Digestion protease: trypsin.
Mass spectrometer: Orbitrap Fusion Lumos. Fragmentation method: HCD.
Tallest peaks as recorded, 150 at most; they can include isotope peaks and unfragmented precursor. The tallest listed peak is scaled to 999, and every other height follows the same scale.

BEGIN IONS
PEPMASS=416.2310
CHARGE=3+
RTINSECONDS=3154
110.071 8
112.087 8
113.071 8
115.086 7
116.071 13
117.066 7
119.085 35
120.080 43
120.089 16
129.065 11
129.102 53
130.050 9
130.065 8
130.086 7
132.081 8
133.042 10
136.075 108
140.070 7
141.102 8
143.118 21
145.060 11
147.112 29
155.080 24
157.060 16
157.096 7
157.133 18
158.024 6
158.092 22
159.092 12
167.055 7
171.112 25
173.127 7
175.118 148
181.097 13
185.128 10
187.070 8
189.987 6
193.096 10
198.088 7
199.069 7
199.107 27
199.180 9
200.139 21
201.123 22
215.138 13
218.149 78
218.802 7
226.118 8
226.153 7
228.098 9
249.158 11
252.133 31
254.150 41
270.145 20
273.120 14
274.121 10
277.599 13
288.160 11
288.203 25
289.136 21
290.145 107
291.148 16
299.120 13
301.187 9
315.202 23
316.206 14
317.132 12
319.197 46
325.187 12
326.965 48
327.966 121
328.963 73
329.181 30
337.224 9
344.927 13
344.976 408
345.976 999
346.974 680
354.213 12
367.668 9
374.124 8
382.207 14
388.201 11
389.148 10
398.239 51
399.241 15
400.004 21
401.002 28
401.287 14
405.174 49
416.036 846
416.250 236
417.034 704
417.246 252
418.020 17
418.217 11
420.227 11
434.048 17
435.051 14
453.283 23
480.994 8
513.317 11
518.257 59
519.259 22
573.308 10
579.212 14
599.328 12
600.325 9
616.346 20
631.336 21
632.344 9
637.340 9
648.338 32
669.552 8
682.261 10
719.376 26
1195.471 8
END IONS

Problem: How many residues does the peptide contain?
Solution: Length: 11 residues.

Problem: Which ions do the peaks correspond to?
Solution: imm R-17 (112.087), imm Y (136.075), y1-17 (158.092), y1 (175.118), b2 (200.139), y2-17 (273.120), y2 (290.145), y2 iso1 (291.148), b4 (354.213), y3 (405.174), b5 (453.283), y4 (518.257), y4 iso1 (519.259), b6 (616.346), y5 (631.336), y5 iso1 (632.344)

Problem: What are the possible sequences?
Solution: KAPGVYIIDDR
Posterior probability: 0.99
Other possibilities: none found

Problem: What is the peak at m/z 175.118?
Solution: Peak at m/z 175.118, assigned y1: the last residue (R), charge 1+.